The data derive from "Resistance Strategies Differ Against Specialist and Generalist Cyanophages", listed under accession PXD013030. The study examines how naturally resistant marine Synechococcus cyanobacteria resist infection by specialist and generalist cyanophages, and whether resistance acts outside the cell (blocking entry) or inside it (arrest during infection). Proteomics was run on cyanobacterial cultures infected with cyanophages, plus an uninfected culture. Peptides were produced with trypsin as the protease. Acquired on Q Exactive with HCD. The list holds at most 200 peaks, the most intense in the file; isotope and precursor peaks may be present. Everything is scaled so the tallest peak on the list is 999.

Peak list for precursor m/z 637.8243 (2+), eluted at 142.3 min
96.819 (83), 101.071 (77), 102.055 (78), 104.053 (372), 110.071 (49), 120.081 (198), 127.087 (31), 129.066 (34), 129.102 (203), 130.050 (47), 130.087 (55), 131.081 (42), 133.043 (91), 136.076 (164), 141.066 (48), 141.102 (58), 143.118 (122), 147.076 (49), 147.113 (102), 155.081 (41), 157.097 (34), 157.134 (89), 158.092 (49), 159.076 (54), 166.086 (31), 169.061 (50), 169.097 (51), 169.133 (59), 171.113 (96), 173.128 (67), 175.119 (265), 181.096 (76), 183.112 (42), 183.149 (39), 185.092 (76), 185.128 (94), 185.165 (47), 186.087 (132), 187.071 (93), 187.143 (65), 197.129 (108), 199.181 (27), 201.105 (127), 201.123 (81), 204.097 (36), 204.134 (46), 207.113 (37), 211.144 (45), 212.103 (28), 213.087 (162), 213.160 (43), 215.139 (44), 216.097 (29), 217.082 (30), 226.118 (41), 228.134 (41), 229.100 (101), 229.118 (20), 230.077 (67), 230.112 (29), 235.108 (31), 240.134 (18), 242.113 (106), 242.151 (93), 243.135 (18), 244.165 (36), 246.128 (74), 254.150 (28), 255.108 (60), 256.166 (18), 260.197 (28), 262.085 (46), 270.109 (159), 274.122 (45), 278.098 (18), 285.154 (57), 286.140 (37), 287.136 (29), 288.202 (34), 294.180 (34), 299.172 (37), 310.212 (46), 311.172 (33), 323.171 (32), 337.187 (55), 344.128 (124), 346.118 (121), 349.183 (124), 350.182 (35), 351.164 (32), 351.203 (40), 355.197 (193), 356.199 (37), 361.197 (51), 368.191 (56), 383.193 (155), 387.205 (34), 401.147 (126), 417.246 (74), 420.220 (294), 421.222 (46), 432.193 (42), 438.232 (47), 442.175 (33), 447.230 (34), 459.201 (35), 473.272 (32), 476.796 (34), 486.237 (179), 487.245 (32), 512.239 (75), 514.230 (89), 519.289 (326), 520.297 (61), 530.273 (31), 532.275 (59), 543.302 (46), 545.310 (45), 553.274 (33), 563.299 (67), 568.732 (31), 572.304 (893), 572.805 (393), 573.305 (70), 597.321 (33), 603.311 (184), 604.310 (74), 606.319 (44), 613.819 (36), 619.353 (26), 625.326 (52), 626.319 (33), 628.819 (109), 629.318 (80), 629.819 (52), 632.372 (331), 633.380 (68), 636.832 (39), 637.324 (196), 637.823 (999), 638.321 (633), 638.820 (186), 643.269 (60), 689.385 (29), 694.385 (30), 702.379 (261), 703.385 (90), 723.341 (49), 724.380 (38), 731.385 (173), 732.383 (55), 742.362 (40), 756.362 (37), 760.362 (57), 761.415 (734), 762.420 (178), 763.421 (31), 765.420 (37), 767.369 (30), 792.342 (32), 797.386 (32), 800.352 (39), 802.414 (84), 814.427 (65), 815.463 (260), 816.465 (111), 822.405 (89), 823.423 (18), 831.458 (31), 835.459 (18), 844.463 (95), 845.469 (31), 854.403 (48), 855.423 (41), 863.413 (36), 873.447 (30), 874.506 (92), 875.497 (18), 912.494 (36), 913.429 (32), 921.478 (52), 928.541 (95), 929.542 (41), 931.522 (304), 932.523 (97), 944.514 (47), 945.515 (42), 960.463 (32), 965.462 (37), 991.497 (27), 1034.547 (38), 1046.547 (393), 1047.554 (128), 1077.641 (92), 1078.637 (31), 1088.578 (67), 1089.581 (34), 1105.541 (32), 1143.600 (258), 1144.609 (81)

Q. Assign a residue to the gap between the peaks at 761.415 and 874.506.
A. The gap amounts to 113.091; the matching residue is leucine or isoleucine (L/I) at residue mass 113.084.

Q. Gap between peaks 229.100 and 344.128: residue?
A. They sit 115.028 apart, and that matches aspartate (D) (residue mass 115.027).

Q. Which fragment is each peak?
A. 175.119 y1 +R, 349.183 y3 +SS, 420.220 y4 +A, 519.289 y5 +V, 632.372 y6 +L, 761.415 y7 +E, 874.506 y8 +I, 931.522 y9 +G, 1046.547 y10 +D, 1143.600 y11 +P, 572.304 y11²⁺, 229.100 b2 +MP, 344.128 b3 +D, 401.147 b4 +G, 514.230 b5 +I, 643.269 b6 +E, 756.362 b7 +L, 855.423 b8 +V, 158.092 y1-NH3, 563.299 y11-H2O²⁺, 201.105 a2, 486.237 a5, 628.819 parent-H2O²⁺, 637.823 parent²⁺, 131.081 int AS-CO, 141.066 int AS-H2O, 143.118 int GI-CO, 159.076 int AS, 171.113 int GI, 185.092 int PD-CO, 185.165 int LV-CO, 213.087 int PD, 213.160 int LV, 215.139 int IE-CO, 243.135 int IE, 270.109 int PDG, 286.140 int DGI, 383.193 int PDGI, 512.239 int PDGIE, 102.055 E immonium, 104.053 M immonium, 421.222 y4 isotope, 520.297 y5 isotope, 572.805 y11²⁺ isotope, 573.305 y11²⁺ 2nd isotope, 629.318 parent-H2O²⁺ isotope, 629.819 parent-H2O²⁺ 2nd isotope, 633.380 y6 isotope, 638.321 parent²⁺ isotope, 638.820 parent²⁺ 2nd isotope, 762.420 y7 isotope, 763.421 y7 2nd isotope, 932.523 y9 isotope, 1047.554 y10 isotope, 1144.609 y11 isotope

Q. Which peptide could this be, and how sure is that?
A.
1. MPDGIELVASSR | 99%

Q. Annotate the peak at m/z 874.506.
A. m/z 874.506, ion y8, the last 8 residues (IELVASSR), charge 1+.

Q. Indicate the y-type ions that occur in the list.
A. y1, y3, y4, y5, y6, y7, y8, y9, y10 and y11.

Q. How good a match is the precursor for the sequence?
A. Using the theoretical m/z of 637.8241, one obtains an error of +0.3 ppm.

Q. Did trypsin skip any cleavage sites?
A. No site was missed.